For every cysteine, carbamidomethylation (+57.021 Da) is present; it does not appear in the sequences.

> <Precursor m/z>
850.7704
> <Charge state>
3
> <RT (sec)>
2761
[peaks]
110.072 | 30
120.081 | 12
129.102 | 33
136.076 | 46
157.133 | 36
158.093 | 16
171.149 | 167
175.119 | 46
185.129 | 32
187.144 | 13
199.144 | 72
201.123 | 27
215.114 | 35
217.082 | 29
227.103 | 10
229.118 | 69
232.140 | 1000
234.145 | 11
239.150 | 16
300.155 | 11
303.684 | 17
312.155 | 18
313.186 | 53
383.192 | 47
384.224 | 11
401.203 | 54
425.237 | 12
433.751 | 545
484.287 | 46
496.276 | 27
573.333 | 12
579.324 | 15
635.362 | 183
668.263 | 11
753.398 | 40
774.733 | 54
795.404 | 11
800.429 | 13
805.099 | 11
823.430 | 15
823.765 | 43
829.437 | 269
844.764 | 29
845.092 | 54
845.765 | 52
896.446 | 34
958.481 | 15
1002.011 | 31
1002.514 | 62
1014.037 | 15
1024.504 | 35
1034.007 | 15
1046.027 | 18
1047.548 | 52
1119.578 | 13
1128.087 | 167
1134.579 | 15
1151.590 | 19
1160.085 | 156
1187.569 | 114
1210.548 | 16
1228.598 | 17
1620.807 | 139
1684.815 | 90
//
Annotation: y2 at 232.14, y7++ at 433.75, precursor-CH4SO+++ at 829.44, b19++ at 1160.09, b14-CH4SO at 1620.81, b14 at 1684.82, b2 at 229.12, y17-CH4SO++ isotope at 1002.51, y19+++ at 774.73, precursor-NH3+++ at 845.09, imm Y at 136.08, b4 at 484.29, y1 at 175.12, int. AL-CO at 157.13, y2-NH3 at 215.11, int. AL at 185.13, y17-CH4SO++ at 1002.01, imm H at 110.07, precursor-H2O+++ at 844.76, a2 at 201.12, b17++ at 1046.03, y10-NH3 at 1228.60, y1-NH3 at 158.09, y17++ at 1034.01, b8-CH4SO at 958.48, y5 at 573.33, y7-NH3++ at 425.24
Best hit: VEVRPMM(ox)YVALTYDHRLIDGR (possible); or VEVRPM(ox)MYVALTYDHRLIDGR (possible)
Observed mass: 2549.289 Da

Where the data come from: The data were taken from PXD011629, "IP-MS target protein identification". Sample conditions: material: SDS-PAGE gel band of immunoprecipitate; treatment: immunoprecipitation with monoclonal antibody; extract: antibody pull-down, in-gel digest. Peptides were produced with trypsin as the protease. The fragmentation method was HCD.